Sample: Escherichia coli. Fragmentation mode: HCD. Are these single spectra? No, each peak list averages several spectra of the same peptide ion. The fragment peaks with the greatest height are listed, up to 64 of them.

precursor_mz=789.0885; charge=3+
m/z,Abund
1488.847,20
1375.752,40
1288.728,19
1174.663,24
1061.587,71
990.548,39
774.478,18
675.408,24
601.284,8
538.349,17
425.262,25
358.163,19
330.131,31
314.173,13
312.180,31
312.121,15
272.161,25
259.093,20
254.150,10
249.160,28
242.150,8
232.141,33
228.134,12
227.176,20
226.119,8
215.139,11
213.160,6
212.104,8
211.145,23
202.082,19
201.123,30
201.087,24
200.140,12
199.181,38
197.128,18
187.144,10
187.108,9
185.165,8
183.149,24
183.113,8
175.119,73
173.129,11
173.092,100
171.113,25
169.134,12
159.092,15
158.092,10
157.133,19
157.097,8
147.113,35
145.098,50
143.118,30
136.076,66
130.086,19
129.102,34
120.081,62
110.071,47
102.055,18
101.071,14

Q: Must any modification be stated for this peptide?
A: None to report.

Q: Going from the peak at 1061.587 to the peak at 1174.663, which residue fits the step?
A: The gap comes to 113.076. The residue that fits is leucine or isoleucine (L/I), residue mass 113.084.

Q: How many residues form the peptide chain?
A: Number of residues: 21.

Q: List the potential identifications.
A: TAVEEALYLSNIASEVHLIHR (0.99)

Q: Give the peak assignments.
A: 102.06 immonium E, 110.07 immonium H, 136.08 immonium Y, 143.12 internal AV-CO, 145.10 a2+, 158.09 y1-NH3+, 171.11 internal AV, 173.09 b2+, 173.13 internal LS-CO, 175.12 y1+, 183.11 internal LS-H2O, 199.18 internal LI-CO, 200.14 internal NI-CO, 201.09 internal EA, 201.12 internal LS, 202.08 internal SN, 227.18 internal LI, 228.13 internal NI, 254.15 b3-H2O+, 259.09 internal EE, 272.16 b3+, 312.12 internal EEA-H2O, 312.18 y2+, 314.17 internal EAL, 330.13 internal EEA, 358.16 internal VEE, 425.26 y3+, 538.35 y4+, 601.28 b6+, 675.41 y5+, 774.48 y6+, 1061.59 y9+, 1174.66 y10+, 1288.73 y11+, 1488.85 y13+

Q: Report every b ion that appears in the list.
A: b2, b3 and b6.